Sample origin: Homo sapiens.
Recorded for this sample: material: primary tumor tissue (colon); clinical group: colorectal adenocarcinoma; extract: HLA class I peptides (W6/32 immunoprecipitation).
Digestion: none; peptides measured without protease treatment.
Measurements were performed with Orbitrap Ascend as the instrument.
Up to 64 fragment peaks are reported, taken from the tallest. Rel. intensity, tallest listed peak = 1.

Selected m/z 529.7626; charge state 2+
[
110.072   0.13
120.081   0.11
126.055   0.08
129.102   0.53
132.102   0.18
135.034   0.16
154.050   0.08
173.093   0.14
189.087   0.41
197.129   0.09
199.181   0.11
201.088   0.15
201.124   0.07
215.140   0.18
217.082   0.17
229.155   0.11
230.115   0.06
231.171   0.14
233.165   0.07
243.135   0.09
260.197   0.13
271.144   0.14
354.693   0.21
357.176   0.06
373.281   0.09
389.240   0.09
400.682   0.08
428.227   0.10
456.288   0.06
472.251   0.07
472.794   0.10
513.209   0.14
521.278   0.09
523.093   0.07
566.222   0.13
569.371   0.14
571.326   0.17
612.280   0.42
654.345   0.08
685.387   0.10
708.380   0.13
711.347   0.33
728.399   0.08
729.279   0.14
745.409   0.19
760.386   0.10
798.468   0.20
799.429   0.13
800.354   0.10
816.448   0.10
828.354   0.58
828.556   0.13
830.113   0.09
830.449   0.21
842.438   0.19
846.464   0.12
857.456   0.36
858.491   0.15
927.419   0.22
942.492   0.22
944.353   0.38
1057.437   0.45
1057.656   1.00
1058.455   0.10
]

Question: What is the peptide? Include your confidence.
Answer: SEPDHYVVI
Estimated confidence: 0.99

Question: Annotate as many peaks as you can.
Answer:
110.072  imm(H)
132.102  y1
189.087  a2
217.082  b2
231.171  y2
513.209  internal PDHY
566.222  b5
612.280  internal PDHYV
711.347  internal PDHYVV
729.279  b6
800.354  a7
828.354  b7
842.438  y7
927.419  b8

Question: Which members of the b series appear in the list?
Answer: b2, b5, b6, b7 and b8.

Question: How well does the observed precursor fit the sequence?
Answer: Expected m/z 529.7613; deviation +2.5 ppm.

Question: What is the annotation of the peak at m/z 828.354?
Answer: You are looking at b7 at m/z 828.354, which corresponds to the first 7 residues (SEPDHYV), charge 1+.

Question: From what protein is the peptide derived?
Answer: Transferrin receptor protein 2 (TFR2, Q9UP52), residues 421 to 429.